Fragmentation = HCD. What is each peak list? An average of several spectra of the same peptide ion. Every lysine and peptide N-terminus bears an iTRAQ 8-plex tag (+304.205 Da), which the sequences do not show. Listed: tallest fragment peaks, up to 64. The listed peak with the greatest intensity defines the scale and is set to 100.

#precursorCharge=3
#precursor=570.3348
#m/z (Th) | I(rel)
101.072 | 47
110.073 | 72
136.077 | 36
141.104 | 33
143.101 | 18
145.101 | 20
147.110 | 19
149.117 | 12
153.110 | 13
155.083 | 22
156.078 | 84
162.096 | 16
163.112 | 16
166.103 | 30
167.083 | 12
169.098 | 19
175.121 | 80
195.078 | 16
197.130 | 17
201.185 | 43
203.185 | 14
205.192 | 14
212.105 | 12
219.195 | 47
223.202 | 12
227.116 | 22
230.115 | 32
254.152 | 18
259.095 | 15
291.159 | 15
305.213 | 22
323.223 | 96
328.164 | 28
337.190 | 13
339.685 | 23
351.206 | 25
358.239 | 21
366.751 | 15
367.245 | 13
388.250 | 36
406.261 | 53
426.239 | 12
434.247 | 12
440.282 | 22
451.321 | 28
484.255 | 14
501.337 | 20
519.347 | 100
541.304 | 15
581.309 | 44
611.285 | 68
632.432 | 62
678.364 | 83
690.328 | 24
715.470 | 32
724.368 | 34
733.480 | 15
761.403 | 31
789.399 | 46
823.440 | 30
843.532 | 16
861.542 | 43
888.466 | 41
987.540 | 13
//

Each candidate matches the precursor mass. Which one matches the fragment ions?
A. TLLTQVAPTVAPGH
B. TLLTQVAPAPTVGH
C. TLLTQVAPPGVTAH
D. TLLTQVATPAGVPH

Choose C, TLLTQVAPPGVTAH.

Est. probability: 0.99
Identified fragments:
m/z 101.072: immonium Q
m/z 110.073: immonium H
m/z 156.078: y1
m/z 227.116: y2
m/z 254.152: PGV internal
m/z 291.159: y6++
m/z 305.213: whole tag
m/z 328.164: y3
m/z 339.685: y7++
m/z 351.206: PPGV internal
m/z 406.261: b1
m/z 426.239: PGVTA internal
m/z 484.255: y5
m/z 501.337: b2-H2O
m/z 519.347: b2
m/z 581.309: y6
m/z 632.432: b3
m/z 678.364: y7
m/z 715.470: b4-H2O
m/z 733.480: b4
m/z 843.532: b5-H2O
m/z 861.542: b5